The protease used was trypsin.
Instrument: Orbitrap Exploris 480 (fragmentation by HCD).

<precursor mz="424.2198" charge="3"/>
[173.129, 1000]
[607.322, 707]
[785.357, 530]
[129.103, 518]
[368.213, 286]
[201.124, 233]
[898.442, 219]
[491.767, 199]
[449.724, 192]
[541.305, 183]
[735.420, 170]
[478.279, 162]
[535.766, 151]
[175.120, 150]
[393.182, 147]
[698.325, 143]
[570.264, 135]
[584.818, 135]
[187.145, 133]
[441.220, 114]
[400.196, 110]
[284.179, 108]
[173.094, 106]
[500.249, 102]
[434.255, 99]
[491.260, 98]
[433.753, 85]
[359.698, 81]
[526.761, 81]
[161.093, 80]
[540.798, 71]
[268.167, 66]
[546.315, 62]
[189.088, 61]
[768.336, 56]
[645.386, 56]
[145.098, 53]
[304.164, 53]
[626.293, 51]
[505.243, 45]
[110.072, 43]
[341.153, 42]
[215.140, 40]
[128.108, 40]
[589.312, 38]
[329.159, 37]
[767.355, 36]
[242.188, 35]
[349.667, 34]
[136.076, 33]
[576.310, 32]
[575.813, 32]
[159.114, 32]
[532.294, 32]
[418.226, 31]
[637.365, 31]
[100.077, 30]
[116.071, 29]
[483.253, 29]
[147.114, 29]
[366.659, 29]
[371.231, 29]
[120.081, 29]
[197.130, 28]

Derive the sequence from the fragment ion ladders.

A neutral mass of 1269.638 Da follows from the precursor at m/z 424.2198 with charge 3+.

The y series goes from the C-terminus, and its starting value is water plus a proton (19.018):
y1 175.120: +156.102 = R
y2 304.164: +129.044 = E
y3 441.220: +137.056 = H
y4 570.264: +129.044 = E
y5 698.325: +128.061 = Q
y6 785.357: +87.032 = S
y7 898.442: +113.085 = L/I
Spacing between the final y ion and MH+: 372.20 = an unread stretch

Putting the steps together: {372.20}LSQEHER. This is not a full sequence. Mass does not tell L from I, so L stands for either.

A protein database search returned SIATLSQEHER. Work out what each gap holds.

The gap of 372.20 is SIAT, calculated 372.201.
The whole peptide comes to 1269.631 Da, against 1269.638 measured.

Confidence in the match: very strong
Assignments: 173.129 is a2+ | 785.357 is y6+ | 201.124 is b2+ | 898.442 is y7+ | 449.724 is y7++ | 535.766 is y9++ | 175.120 is y1+ | 393.182 is y6++ | 698.325 is y5+ | 570.264 is y4+ | 187.145 is TL-CO internal | 441.220 is y3+ | 173.094 is AT internal | 500.249 is y8++ | 526.761 is y9-H2O++ | 768.336 is y6-NH3+ | 145.098 is AT-CO internal | 304.164 is y2+ | 110.072 is imm H | 341.153 is y5-NH3++ | 215.140 is TL internal | 349.667 is y5++ | 197.130 is TL-H2O internal